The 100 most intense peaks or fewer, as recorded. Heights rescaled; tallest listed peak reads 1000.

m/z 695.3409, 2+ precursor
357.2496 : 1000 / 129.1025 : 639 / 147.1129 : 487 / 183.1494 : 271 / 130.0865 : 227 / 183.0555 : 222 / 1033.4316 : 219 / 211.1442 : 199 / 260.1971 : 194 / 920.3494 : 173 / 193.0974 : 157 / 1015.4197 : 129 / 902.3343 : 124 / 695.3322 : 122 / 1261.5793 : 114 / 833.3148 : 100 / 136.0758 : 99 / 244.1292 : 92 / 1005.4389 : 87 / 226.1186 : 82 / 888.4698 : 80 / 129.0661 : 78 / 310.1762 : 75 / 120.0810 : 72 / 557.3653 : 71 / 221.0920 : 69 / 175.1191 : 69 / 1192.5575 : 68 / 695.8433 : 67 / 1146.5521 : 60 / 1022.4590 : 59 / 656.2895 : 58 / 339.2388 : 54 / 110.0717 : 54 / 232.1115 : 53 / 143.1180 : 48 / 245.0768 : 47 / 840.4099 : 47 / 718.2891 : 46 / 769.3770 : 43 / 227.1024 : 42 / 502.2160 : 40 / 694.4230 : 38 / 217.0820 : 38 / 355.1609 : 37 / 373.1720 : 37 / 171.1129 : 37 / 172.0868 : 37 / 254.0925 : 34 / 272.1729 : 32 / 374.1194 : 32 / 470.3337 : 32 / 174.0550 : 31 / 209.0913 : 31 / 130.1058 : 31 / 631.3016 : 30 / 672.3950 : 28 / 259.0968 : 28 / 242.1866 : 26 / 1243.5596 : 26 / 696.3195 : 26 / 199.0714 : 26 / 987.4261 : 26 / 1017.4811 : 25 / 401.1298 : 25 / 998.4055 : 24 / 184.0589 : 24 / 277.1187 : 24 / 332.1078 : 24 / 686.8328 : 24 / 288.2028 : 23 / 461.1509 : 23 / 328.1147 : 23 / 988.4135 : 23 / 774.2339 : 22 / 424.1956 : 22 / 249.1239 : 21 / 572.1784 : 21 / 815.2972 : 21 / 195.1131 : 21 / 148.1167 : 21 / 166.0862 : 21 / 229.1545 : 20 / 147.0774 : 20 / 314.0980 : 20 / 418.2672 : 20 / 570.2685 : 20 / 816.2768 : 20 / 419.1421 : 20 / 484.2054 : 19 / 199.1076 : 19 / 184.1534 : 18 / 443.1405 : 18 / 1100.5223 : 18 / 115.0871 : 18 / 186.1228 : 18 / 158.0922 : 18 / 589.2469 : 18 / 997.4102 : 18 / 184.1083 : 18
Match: KDEESEDSIPLK (99%)
Formula: C58H96N14O25
Precursor error: +0.1 ppm
Matched intensity: 68%
Protein: SFRICE_017158 (SFRICE_017158, A0A2H1W4Y9)
Residues: 725-736
Organism: Spodoptera frugiperda
Fragment assignments: 129.1025 -> y1-H2O, 130.0865 -> y1-NH3, 130.1058 -> y1-H2O 13C, 147.1129 -> y1, 148.1167 -> y1 13C, 183.1494 -> IP-CO internal, 184.1534 -> IP-CO internal 13C, 199.0714 -> ES-H2O internal, 211.1442 -> IP internal, 217.0820 -> ES internal, 226.1186 -> b2-H2O, 227.1024 -> b2-NH3, 242.1866 -> y2-H2O, 244.1292 -> b2, 245.0768 -> DE internal, 260.1971 -> y2, 314.0980 -> SED-H2O internal, 332.1078 -> SED internal, 339.2388 -> y3-H2O, 355.1609 -> b3-H2O, 357.2496 -> y3, 373.1720 -> b3, 374.1194 -> DEE internal, 419.1421 -> SEDS internal, 461.1509 -> DEES internal, 470.3337 -> y4, 484.2054 -> b4-H2O, 502.2160 -> b4, 557.3653 -> y5, 589.2469 -> b5, 672.3950 -> y6, 686.8328 -> prec-NH3++, 718.2891 -> b6, 833.3148 -> b7, 888.4698 -> y8, 902.3343 -> b8-H2O, 920.3494 -> b8, 1005.4389 -> a9, 1015.4197 -> b9-H2O, 1033.4316 -> b9, 1146.5521 -> y10, 1243.5596 -> b11, 1261.5793 -> y11

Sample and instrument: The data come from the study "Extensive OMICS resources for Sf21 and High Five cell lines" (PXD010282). Organisms in this study: Spodoptera frugiperda and Trichoplusia ni. Experimental condition: strain: Sf21; material: cells; extract: tryptic peptides, high pH reversed-phase prefractionated; method: MaxQuant Andromeda peak list, HCD FTMS. Digest: trypsin. Charge deconvolution was applied to those fragments whose charge was readable.